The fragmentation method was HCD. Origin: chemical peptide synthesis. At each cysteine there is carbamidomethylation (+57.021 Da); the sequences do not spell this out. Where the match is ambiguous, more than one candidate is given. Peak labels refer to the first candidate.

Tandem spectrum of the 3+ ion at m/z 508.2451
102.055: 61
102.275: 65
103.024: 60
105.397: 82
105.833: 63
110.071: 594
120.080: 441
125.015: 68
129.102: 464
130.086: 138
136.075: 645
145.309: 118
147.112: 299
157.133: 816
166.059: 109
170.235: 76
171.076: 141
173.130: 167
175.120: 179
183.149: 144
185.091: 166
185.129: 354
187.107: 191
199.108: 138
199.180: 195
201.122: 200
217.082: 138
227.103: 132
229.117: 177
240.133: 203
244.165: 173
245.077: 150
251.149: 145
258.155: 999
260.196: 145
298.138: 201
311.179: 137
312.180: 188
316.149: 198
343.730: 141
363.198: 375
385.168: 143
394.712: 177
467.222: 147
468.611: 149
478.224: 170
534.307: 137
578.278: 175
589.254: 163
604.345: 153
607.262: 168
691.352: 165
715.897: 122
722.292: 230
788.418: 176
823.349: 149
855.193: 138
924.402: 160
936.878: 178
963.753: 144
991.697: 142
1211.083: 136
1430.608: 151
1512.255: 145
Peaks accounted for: 175.120 is y1 | 363.198 is y3 | 478.224 is y4 | 607.262 is y5 | 722.292 is y6 | 823.349 is y7 | 924.402 is y8 | 185.129 is b2 | 258.155 is y2-H2O | 589.254 is y5-H2O | 157.133 is a2 | 298.138 is internal LDS-H2O | 316.149 is internal LDS | 102.055 is imm E
First choice: ALLDSVTTDEDSTR
Probability: 0.99
PTMs: none; Elemental formula: C61H103N17O28; Measured neutral mass: 1521.713 Da; Order not fixed by the main ion series: A1-L2, L3-V6, S12-T13